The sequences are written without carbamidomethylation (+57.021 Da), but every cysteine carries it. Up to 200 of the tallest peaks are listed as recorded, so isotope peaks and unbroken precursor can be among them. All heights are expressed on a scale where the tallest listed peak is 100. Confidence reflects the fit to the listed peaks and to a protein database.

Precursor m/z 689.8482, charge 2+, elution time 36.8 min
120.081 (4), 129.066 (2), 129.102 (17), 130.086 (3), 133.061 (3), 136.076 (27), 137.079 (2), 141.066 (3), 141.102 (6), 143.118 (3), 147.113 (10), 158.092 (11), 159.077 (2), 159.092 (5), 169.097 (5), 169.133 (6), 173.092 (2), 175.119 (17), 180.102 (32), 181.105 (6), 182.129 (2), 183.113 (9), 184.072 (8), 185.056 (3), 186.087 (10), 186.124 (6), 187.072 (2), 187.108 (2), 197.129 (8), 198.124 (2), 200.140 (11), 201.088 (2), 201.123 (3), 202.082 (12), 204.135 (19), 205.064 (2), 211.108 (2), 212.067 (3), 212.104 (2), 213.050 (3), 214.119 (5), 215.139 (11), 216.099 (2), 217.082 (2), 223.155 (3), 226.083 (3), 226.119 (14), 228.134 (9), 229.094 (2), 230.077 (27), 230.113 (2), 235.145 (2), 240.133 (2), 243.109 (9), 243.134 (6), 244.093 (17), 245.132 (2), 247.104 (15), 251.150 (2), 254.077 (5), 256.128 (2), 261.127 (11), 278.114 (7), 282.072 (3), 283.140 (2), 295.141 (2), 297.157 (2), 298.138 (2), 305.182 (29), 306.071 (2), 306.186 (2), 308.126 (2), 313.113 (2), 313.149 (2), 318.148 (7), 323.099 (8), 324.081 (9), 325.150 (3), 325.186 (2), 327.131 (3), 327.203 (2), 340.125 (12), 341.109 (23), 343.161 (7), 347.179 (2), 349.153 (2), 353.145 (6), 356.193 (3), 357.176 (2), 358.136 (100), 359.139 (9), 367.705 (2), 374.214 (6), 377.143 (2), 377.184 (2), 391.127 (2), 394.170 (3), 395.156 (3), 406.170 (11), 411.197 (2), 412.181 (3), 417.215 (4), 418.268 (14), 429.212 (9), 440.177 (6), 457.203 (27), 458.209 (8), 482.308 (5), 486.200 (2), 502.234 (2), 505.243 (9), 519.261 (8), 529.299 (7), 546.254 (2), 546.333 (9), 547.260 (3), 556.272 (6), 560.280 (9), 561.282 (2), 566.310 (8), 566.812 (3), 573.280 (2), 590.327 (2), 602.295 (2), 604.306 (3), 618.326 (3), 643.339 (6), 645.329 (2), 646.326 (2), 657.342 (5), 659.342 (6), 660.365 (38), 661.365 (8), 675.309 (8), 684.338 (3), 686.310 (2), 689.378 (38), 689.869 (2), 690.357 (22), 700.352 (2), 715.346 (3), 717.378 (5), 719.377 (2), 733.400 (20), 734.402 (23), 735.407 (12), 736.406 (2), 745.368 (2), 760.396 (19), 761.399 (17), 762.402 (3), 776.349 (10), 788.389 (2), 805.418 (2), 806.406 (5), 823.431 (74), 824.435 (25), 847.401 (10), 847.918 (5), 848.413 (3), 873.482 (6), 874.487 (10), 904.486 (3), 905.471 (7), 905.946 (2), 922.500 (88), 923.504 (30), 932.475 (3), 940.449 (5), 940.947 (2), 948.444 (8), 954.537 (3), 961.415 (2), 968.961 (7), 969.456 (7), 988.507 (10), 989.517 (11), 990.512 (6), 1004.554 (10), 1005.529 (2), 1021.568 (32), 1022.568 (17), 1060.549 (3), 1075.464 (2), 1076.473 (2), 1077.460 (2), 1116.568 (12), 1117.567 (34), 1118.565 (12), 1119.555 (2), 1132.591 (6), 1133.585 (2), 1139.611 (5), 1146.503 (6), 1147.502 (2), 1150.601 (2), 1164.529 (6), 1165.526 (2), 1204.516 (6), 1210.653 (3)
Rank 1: NDQVVYNQLTGK (prob. 0.99)
Chemical formula: C59H95N17O21 | Calculated monoisotopic mass: 1377.6888 Da | Precursor error: -5.1 ppm | Matched intensity: 52% | Backbone bonds with an ion: 9 of 11 | Order not fixed by the main ion series: N1-D2, N7-Q8
Labelled peaks: y(1)-H2O = 129.102, y(1)-NH3 = 130.086, immonium Y = 136.076, immonium Y M+1 = 137.079, internal-TG-H2O = 141.066, y(1) = 147.113, internal-TG = 159.077, y(2)-H2O = 186.124, y(2)-NH3 = 187.108, internal-LT-H2O = 197.129, internal-QV-CO = 200.140, a(2) = 202.082, y(2) = 204.135, b(2)-H2O = 212.067, b(2)-NH3 = 213.050, internal-LT = 215.139, internal-DQ-CO = 216.099, internal-QV = 228.134, b(2) = 230.077, internal-NQ = 243.109, internal-DQ = 244.093, internal-YN = 278.114, y(3) = 305.182, y(3) M+1 = 306.186, internal-QVV = 327.203, b(3)-H2O = 340.125, b(3)-NH3 = 341.109, internal-DQV = 343.161, internal-NQL = 356.193, b(3) = 358.136, b(3) M+1 = 359.139, internal-VYN = 377.184, internal-YNQ = 406.170, y(4) = 418.268, a(4) = 429.212, b(4)-NH3 = 440.177, b(4) = 457.203, b(4) M+1 = 458.209, internal-VYNQ = 505.243, y(5)-NH3 = 529.299, b(5) = 556.272, y(10)-H2O++ = 566.310, y(10)-H2O++ M+1 = 566.812, y(6)-NH3 = 643.339, y(6) = 660.365, y(6) M+1 = 661.365, y(7)-H2O = 805.418, y(7)-NH3 = 806.406, y(7) = 823.431, y(7) M+1 = 824.435, y(8)-H2O = 904.486, y(8)-NH3 = 905.471, y(8) = 922.500, y(8) M+1 = 923.504, y(9) = 1021.568, y(9) M+1 = 1022.568, y(10)-NH3 = 1132.591, y(10)-NH3 M+1 = 1133.585

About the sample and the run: Digestion: trypsin. Measured on Q Exactive Plus (HCD).